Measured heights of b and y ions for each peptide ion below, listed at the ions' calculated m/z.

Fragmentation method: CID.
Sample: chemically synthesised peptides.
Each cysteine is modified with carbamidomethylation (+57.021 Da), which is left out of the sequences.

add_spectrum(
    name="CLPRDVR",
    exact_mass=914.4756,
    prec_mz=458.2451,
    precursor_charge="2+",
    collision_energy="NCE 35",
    mz=[175.119, 274.187, 321.655, 371.175, 378.230, 389.214, 527.276, 545.315, 642.368, 741.371],
    I=[900, 8398, 500, 200, 100, 200, 200, 200, 9999, 700],
    assignment=["y1", "y2", "b5^2", "b3", "y6^2", "y3", "b4", "y4", "y5", "b6"]
)

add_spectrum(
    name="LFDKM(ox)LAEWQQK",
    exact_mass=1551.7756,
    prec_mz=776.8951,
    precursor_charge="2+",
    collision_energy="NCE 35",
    mz=[275.171, 376.187, 403.230, 504.282, 575.784, 589.309, 639.813, 646.819, 651.317, 703.842, 718.352, 720.353, 764.401, 789.389, 835.438, 902.473, 964.481, 1049.508, 1150.560, 1177.603, 1278.619, 1292.630, 1406.677],
    I=[400, 800, 800, 1600, 800, 9999, 400, 4799, 1200, 1999, 4399, 2800, 1600, 3200, 2400, 3601, 3200, 4399, 1200, 800, 1600, 800, 800],
    assignment=["y2", "b3", "y3", "b4", "b9^2", "y4", "b10^2", "y10^2", "b5", "b11^2", "y5", "y11^2", "b6", "y6", "b7", "y7", "b8", "y8", "b9", "y9", "b10", "y10", "b11"]
)

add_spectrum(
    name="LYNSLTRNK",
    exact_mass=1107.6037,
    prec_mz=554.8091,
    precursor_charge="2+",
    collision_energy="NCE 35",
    mz=[261.156, 277.155, 316.198, 359.714, 391.198, 417.257, 424.735, 478.230, 481.756, 498.267, 518.305, 591.314, 631.389, 692.361, 718.421, 832.464, 848.462, 962.505, 995.527],
    I=[937, 2500, 312, 781, 1094, 9999, 312, 937, 937, 6562, 7187, 469, 3125, 312, 5000, 9530, 1875, 2187, 469],
    assignment=["y2", "b2", "y5^2", "y6^2", "b3", "y3", "b7^2", "b4", "b8^2", "y8^2", "y4", "b5", "y5", "b6", "y6", "y7", "b7", "b8", "y8"]
)

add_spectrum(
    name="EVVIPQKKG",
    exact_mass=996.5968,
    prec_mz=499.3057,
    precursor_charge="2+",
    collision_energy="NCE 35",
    mz=[204.134, 229.118, 279.174, 328.187, 332.229, 335.716, 385.250, 434.784, 441.271, 460.288, 461.790, 557.341, 670.425, 769.493],
    I=[300, 1200, 400, 1999, 300, 500, 1200, 700, 600, 200, 200, 9999, 1999, 1999],
    assignment=["y2", "b2", "y5^2", "b3", "y3", "y6^2", "y7^2", "y8^2", "b4", "y4", "b8^2", "y5", "y6", "y7"]
)